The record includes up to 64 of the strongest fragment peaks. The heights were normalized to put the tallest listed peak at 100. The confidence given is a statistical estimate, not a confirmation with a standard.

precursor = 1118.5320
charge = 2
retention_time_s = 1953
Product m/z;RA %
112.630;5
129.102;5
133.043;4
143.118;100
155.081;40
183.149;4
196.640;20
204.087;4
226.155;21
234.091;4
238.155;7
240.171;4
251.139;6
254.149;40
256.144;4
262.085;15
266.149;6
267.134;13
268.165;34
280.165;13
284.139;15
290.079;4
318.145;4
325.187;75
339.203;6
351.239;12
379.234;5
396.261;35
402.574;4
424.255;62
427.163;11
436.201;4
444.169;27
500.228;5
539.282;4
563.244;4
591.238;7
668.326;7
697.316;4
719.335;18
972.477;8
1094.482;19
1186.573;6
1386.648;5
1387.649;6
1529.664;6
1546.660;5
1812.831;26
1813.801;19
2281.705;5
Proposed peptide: (+57.02)-IPGVPWC(+57.02)FKPLQEAEC(+57.02)TF, 40% / something else, 60%
Observed mass: 2235.049 Da
Explained peaks: 143.118 (a1), 325.187 (b3), 424.255 (b4), 254.149 (internal-PGV), 155.081 (internal-PG), 396.261 (a4), 268.165 (b2), 444.169 (internal-PWC(+57.02)), 226.155 (internal-KP), 1094.482 (y9), 719.335 (internal-PWC(+57.02)FK), 284.139 (internal-PW), 262.085 (internal-C(+57.02)T), 267.134 (y2), 427.163 (y3), 591.238 (internal-PWC(+57.02)F), 668.326 (internal-PLQEAE), 339.203 (internal-PLQ), 1529.664 (y12), 256.144 (internal-PW-28), 539.282 (internal-PLQEA), 240.171 (a2), 234.091 (internal-C(+57.02)T-28), 697.316 (internal-PGVPWC(+57.02)), 436.201 (internal-C(+57.02)FK), 290.079 (internal-EC(+57.02)), 133.043 (imm. C(cam))

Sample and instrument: Sample organism: Homo sapiens. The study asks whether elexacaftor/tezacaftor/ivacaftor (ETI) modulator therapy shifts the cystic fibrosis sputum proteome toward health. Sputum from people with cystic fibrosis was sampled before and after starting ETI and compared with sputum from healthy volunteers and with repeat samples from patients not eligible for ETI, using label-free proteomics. Conditions of this sample: material: sputum. Digestion was done with trypsin. The instrument in this experiment was Q Exactive HF.